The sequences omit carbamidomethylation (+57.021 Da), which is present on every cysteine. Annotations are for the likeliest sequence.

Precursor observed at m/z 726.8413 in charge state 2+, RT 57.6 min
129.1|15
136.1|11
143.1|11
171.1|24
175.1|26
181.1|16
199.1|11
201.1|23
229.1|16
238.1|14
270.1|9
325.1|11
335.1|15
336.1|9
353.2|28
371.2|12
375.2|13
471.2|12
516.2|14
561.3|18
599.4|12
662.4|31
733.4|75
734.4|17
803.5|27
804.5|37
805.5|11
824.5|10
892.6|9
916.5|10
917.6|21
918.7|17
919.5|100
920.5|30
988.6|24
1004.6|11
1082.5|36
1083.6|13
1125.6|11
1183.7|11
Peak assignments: 175.1 (y1 +R) | 375.2 (y3 +TV) | 561.3 (y5 +GE) | 662.4 (y6 +T) | 733.4 (y7 +A) | 919.5 (y8 +W) | 1082.5 (y9 +Y) | 1183.7 (y10 +T) | 270.1 (b3 +DGP) | 371.2 (b4 +T) | 353.2 (b4-H2O) | 516.2 (b5-H2O) | 136.1 (immonium Y) | 734.4 (y7 iso1) | 920.5 (y8 iso1) | 1083.6 (y9 iso1)
Ranking:
1. DGPTYWATGETVR	confident
Chemical formula: C64H93N17O22 | Monoisotopic mass: 1451.6681 Da | Mass error: -0.0 ppm | Matched intensity: 54% | Bond coverage: 8 of 12 | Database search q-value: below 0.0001 | Measured neutral mass: 1451.668 Da | Stretches of unproven order: D1-P3, G9-E10, T11-V12

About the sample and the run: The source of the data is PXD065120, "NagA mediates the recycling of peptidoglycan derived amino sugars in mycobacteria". Organism of origin: Mycolicibacterium smegmatis. Recorded for this sample: material: whole cells; medium: Middlebrook 7H9; time: mid-exponential phase (OD600 0.8); genotype: wild type. The enzyme used for digestion was trypsin. MS instrument: Orbitrap Fusion. Expect fragment mass errors of up to 0.5 m/z.